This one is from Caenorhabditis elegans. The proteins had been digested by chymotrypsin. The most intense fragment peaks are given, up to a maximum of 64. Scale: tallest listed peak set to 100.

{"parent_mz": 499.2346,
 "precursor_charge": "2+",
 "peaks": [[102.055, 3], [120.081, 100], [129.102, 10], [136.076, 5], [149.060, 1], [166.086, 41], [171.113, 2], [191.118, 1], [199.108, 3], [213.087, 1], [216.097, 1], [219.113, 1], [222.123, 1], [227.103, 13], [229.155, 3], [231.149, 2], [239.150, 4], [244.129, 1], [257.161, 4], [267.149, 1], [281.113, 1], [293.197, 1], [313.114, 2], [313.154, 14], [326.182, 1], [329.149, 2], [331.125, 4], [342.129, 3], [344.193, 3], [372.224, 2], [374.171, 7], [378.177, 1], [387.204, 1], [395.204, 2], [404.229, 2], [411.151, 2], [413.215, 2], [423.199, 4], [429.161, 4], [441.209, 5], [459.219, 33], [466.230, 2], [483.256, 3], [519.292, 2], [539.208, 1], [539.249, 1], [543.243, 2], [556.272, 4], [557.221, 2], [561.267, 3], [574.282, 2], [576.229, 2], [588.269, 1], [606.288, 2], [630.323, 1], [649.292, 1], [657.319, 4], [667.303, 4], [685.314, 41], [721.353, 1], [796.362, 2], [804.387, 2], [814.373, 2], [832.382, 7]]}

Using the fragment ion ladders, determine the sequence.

The precursor at m/z 499.2346 with charge 2+ has a neutral mass of 996.455 Da.

Reading the y ions from the C-terminus, with water plus a proton (19.018) as the start:
y1 166.086: +147.068 = F
y2 313.154: +147.068 = F
y4 539.249: +226.095 = a mass that would fit E + P
MH+ exceeds the last y ion by 458.21, corresponding to an unresolved gap

The b series goes from the N-terminus, and its starting value is a proton (1.007):
b2 257.161: +256.154 = a mass that would fit K + Q
b3 344.193: +87.032 = S
b4 459.219: +115.026 = D
b5 556.272: +97.053 = P
b6 685.314: +129.042 = E
b7 832.382: +147.068 = F
From the last b ion up to MH+ less water: 147.07 = F

Combined: (256.154 Da)SDPEFF. These steps give only the mass of each gap.

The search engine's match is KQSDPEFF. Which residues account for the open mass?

The gap of 256.154 is KQ, calculated 256.154.
The whole peptide comes to 996.455 Da, against 996.455 measured.

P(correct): 99%
Identified fragments: immonium E at 102.06, immonium F at 120.08, y1 at 166.09, internal PE-CO at 199.11, internal DP at 213.09, internal QS at 216.10, internal PE at 227.10, b2-H2O at 239.15, b2 at 257.16, internal QSD-H2O at 313.11, y2 at 313.15, b3-H2O at 326.18, internal QSD at 331.13, internal DPE at 342.13, b3 at 344.19, internal PEF at 374.17, internal SDPE at 429.16, b4-H2O at 441.21, b4 at 459.22, y4 at 539.25, b5 at 556.27, a6 at 657.32, b6-H2O at 667.30, b6 at 685.31, a7 at 804.39, b7-H2O at 814.37, b7 at 832.38